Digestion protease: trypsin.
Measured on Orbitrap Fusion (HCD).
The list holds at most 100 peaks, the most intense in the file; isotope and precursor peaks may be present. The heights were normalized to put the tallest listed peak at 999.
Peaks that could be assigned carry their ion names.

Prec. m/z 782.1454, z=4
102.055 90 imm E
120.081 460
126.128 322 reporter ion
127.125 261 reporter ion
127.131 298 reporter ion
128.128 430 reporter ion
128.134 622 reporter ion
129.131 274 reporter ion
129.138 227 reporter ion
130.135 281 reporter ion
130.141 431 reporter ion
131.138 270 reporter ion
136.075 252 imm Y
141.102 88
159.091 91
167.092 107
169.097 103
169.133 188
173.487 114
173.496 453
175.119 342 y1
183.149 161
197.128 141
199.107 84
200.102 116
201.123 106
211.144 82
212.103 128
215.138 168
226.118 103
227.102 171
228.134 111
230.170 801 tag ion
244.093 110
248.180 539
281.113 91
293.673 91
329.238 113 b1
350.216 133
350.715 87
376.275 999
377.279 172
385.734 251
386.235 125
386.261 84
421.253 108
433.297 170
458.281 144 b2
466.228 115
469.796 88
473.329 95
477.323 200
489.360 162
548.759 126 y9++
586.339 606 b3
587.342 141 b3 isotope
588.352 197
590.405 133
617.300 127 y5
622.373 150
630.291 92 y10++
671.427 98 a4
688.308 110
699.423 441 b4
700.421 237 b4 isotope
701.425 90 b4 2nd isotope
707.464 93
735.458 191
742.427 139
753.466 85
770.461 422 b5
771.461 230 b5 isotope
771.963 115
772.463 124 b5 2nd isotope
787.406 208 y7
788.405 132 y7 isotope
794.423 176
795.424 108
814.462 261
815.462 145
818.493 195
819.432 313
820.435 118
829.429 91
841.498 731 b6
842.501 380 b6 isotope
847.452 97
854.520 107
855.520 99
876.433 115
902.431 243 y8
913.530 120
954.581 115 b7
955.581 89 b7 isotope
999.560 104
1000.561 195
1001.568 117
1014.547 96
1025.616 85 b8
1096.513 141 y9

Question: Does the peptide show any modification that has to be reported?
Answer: Yes, as follows: a TMT 6/10/11-plex tag on the N-terminus and carbamidomethylation on H17.

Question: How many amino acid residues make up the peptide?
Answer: Peptide length = 25 residues.

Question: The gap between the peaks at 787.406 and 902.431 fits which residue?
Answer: The separation is 115.025, consistent with aspartate (D) at residue mass 115.027.

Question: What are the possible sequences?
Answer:
* [+229.1629]-VEQIAAIAQELNELDYH[+57.0215]DAVNVNDR (0.90)

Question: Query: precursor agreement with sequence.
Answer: The mass error is -3.3 ppm, as the calculated m/z is 782.1480.